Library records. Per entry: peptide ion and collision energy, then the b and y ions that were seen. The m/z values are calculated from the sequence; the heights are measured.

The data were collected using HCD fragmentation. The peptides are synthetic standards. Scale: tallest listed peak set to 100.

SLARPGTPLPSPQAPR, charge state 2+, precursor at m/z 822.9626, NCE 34
175.119 (20) <y1>
201.123 (27) <b2>
272.172 (20) <y2>
428.262 (60) <b4>
568.320 (13) <y5>
609.336 (7) <y12^2>
683.383 (13) <b7>
752.405 (33) <y7>
893.520 (40) <b9>
962.542 (53) <y9>
1077.605 (20) <b11>
1217.664 (100) <y12>
1302.716 (13) <b13>
1373.765 (20) <y13>

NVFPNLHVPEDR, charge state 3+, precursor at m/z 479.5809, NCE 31
175.119 (17) <y1>
214.119 (25) <b2>
258.624 (4) <y4^2>
290.146 (21) <y2>
361.187 (6) <b3>
376.688 (9) <y6^2>
433.230 (6) <y7^2>
490.251 (13) <y8^2>
516.241 (88) <y4>
538.778 (100) <y9^2>
612.312 (78) <y10^2>
615.310 (37) <y5>
752.369 (45) <y6>
865.453 (14) <y7>
979.496 (14) <y8>
1076.548 (3) <y9>

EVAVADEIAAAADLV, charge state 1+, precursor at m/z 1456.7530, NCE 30
229.118 (12) <b2>
300.155 (52) <b3>
399.224 (43) <b4>
470.261 (42) <b5>
585.288 (34) <b6>
714.330 (100) <b7>
827.415 (56) <b8>
898.452 (72) <b9>
969.489 (40) <b10>

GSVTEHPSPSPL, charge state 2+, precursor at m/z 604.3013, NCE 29
145.061 (2) <b2>
229.155 (100) <y2>
244.129 (1) <b3>
316.187 (3) <y3>
345.177 (2) <b4>
413.239 (3) <y4>
490.228 (1) <b10^2>
538.754 (4) <b11^2>
597.324 (5) <y6>
611.278 (14) <b6>
708.331 (1) <b7>
734.383 (2) <y7>
795.363 (6) <b8>
863.426 (3) <y8>
964.473 (14) <y9>
979.448 (42) <b10>
1063.542 (2) <y10>